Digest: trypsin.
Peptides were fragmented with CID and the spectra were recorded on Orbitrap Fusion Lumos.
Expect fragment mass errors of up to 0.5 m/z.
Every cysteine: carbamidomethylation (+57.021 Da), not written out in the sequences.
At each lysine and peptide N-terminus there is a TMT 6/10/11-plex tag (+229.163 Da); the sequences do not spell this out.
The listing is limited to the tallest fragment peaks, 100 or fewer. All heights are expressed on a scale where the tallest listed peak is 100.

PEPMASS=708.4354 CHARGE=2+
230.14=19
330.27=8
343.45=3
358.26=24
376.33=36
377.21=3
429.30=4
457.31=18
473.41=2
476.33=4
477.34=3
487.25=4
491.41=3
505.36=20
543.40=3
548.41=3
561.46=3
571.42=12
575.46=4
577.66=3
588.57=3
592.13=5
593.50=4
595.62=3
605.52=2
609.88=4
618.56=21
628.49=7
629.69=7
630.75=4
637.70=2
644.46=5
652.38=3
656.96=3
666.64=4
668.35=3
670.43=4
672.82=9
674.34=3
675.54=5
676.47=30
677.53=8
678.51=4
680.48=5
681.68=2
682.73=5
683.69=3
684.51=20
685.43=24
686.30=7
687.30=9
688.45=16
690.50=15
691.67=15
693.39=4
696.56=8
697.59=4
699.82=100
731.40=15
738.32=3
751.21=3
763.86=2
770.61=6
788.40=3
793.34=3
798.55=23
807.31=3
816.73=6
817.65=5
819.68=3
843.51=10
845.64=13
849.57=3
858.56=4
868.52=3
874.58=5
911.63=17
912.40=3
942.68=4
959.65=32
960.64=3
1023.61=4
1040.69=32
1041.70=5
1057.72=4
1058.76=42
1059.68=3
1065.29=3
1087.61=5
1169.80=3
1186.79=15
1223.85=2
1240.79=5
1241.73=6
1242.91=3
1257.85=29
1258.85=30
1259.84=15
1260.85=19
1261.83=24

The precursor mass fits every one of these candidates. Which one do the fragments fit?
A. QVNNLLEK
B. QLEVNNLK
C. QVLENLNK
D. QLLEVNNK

A
The b and y ion matches total 14 for A, 7 for B, 7 for C and 5 for D.

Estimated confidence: 0.99
Peaks accounted for:
  330.27 a1+
  358.26 b1+
  376.33 y1+
  377.21 y1+ isotope
  429.30 a2+
  457.31 b2+
  505.36 y2+
  543.40 a3+
  571.42 b3+
  618.56 y3+
  668.35 b4-NH3+
  685.43 b4+
  686.30 b4+ isotope
  699.82 parent-H2O++
  731.40 y4+
  798.55 b5+
  845.64 y5+
  911.63 b6+
  942.68 y6-NH3+
  959.65 y6+
  960.64 y6+ isotope
  1023.61 b7-NH3+
  1040.69 b7+
  1058.76 y7+
  1059.68 y7+ isotope